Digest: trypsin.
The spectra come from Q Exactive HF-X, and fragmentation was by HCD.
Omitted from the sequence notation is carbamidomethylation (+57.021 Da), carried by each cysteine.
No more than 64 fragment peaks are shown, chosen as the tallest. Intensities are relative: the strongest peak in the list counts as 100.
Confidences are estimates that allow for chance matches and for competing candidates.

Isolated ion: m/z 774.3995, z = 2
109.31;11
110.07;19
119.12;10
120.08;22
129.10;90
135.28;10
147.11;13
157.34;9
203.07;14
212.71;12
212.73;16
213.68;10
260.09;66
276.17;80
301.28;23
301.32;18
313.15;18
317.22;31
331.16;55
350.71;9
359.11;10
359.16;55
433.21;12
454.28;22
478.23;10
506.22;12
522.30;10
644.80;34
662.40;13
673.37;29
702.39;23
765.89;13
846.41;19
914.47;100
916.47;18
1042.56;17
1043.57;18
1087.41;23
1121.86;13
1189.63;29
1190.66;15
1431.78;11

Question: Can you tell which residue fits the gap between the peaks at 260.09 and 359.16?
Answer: Spacing 99.07 -> valine (V), residue mass 99.07.

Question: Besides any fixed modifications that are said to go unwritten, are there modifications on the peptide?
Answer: No reportable modification.

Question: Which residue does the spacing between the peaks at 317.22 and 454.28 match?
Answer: The match is histidine (H): gap 137.06, residue mass 137.06.

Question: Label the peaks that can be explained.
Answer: y1 at 147.11, y3 at 317.22, y4 at 454.28, y8 at 914.47, y12^2 at 673.37, b2 at 203.07, b3 at 260.09, b4 at 359.16, b5 at 506.22, b8 at 846.41, b12^2 at 644.80, y1-18 at 129.10, a4 at 331.16, a5 at 478.23, p-17^2 at 765.89, internal FK at 276.17, imm. H at 110.07, imm. F at 120.08

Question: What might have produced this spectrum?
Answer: SDGVFKPDTFHGLK (prob. 99%)

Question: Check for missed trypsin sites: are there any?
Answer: No site was missed.